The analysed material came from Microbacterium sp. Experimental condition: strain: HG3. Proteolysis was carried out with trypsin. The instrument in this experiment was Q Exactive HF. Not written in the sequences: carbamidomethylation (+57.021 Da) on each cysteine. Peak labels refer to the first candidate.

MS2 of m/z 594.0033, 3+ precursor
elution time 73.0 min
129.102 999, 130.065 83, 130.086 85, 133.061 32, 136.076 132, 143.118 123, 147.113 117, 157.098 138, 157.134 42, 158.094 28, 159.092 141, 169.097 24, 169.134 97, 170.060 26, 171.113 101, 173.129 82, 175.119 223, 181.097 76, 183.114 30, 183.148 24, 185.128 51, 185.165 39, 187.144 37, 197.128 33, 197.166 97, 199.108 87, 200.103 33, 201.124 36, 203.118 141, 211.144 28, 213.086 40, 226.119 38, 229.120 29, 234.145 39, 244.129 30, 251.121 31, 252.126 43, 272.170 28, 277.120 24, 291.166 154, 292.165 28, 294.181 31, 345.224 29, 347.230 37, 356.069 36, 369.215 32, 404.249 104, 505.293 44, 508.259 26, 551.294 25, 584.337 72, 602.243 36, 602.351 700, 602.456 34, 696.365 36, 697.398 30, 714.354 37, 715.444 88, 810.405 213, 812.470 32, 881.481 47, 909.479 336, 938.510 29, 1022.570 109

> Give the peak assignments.
147.11 [y1 +K], 234.15 [y2 +S], 291.17 [y3 +G], 404.25 [y4 +I], 505.29 [y5 +T], 602.35 [y6 +P], 715.44 [y7 +L], 812.47 [y15^2+], 157.10 [b2 +GV], 369.22 [b7^2+], 130.09 [y1-NH3], 584.34 [y6-H2O], 697.40 [y13-H2O^2+], 129.10 [a2], 143.12 [internal IG-CO], 169.13 [internal VP-CO], 171.11 [internal IG], 181.10 [internal PT-H2O], 183.15 [internal LP-CO], 197.13 [internal VP], 199.11 [internal PT], 201.12 [internal DL-CO], 211.14 [internal LP], 213.09 [internal PD], 229.12 [internal DL], 696.37 [internal PDLRVD]

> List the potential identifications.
{"GVPDLRVDNVLPTIGSK": "near certain"}

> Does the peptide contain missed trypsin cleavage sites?
Yes; the enzyme missed 1, after R6.

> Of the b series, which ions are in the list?
b2 and b7.

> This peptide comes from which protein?
Aminotransferase (dapC, A0AAJ5V954, Microbacterium maritypicum), residues 79 to 95 (other genes whose proteins hold it: 1).